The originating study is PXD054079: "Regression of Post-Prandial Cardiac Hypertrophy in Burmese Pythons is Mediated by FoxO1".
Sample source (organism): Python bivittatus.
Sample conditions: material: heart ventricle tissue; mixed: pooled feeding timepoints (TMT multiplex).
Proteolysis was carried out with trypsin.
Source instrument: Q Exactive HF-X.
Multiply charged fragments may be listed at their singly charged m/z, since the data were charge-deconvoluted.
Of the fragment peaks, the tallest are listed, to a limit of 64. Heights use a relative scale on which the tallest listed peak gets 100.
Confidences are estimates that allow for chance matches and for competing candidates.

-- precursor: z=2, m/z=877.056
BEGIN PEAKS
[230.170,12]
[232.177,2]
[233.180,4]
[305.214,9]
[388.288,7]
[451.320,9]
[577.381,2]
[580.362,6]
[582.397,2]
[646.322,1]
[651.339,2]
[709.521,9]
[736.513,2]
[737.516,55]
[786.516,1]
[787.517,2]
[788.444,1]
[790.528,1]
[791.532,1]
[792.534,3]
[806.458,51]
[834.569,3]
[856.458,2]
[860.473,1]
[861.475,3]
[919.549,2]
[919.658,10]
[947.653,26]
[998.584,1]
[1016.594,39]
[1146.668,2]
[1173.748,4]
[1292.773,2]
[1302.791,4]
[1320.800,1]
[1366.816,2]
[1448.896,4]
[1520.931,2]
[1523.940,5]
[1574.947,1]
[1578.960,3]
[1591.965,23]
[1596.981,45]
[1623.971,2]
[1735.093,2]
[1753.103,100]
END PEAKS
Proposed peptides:
1. (tmtpro)-K(tmtpro)PIPEEK(tmtpro) - very strong
Chemical formula: C62[13C]21H140N12[15N]6O21
Calculated monoisotopic mass: 1752.0967 Da
Intensity explained: 69%
Bond coverage: 5 of 6
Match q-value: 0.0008
Neutral mass: 1752.097 Da
Order taken from the database: P4-E5
Annotated peaks: y1 = 451.32, y2 = 580.36, y4 = 806.46, y5 = 919.55, y6 = 1016.59, b1 = 737.52, b2 = 834.57, b3 = 947.65, b5 = 1173.75, b6 = 1302.79, y4-H2O = 788.44, y6-H2O = 998.58, a1 = 709.52, a3 = 919.66, prec = 1753.10, tag ion = 305.21